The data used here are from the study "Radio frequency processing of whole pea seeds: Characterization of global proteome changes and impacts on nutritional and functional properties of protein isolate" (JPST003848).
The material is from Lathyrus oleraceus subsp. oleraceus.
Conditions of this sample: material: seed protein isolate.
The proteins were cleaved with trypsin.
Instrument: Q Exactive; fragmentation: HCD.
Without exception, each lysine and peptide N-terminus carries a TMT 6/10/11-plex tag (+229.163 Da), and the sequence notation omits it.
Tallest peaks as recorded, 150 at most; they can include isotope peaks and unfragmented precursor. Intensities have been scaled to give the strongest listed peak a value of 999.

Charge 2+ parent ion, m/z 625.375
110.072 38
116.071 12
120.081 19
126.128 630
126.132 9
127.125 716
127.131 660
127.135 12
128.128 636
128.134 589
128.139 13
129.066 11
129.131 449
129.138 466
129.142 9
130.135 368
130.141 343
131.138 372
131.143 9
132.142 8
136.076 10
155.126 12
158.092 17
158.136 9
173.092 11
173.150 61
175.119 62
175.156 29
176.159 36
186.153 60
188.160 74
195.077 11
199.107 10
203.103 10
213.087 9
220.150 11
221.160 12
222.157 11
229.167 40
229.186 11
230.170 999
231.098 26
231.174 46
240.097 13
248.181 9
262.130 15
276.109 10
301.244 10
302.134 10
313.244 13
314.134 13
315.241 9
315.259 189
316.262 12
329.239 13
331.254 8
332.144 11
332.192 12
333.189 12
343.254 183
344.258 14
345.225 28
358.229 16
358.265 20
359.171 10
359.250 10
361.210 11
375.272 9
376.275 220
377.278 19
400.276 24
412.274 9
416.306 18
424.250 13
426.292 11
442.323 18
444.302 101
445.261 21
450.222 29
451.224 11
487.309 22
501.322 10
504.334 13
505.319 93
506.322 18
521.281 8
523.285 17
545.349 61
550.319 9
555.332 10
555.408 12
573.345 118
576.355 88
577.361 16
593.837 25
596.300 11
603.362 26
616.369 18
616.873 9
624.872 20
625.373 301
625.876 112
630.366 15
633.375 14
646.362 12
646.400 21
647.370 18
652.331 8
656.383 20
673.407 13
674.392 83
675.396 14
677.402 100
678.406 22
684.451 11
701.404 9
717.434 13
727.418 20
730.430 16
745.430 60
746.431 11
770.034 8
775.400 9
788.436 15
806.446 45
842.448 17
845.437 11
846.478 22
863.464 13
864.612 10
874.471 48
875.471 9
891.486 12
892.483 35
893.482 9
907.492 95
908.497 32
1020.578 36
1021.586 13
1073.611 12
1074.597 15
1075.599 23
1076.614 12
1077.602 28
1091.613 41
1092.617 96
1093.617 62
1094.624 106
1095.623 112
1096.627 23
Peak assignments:
y1 +K 376.275
y2 +E 505.319
y3 +A 576.355
y4 +T 677.402
y5 +E 806.446
y6 +T 907.492
b1 +L 343.254
b2 +T 444.302
b3 +E 573.345
b4 +T 674.392
b5 +A 745.430
b6 +E 874.471
y1-H2O 358.265
y1-NH3 359.250
y2-H2O 487.309
y5-H2O 788.436
b2-H2O 426.292
b3-H2O 555.332
b4-H2O 656.383
b5-H2O 727.418
a1 315.259
a2 416.306
a3 545.349
a4 646.400
a5 717.434
a6 846.478
precursor-H2O²⁺ 616.369
precursor²⁺ 625.373
internal ETA 302.134
internal TET-H2O 314.134
internal TET 332.144
intact tag 230.170
reporter 126.128
reporter 126.132
reporter 127.125
reporter 127.131
reporter 127.135
reporter 128.128
reporter 128.134
reporter 128.139
reporter 129.131
reporter 129.138
reporter 129.142
reporter 130.135
reporter 130.141
reporter 131.138
reporter 131.143
reporter iso1 132.142
intact tag iso1 231.174
a1 iso1 316.262
b1 iso1 344.258
y1 iso1 377.278
y2 iso1 506.322
y3 iso1 577.361
precursor-H2O²⁺ iso1 616.873
precursor²⁺ iso1 625.876
b4 iso1 675.396
y4 iso1 678.406
b5 iso1 746.431
b6 iso1 875.471
y6 iso1 908.497
Proposed sequence: LTETAEK, high
Formula: C49[13C]8H98N10[15N]2O18 | Monoisotopic mass: 1248.7331 Da | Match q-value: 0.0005 | Neutral mass: 1248.735 Da | Order taken from the database: none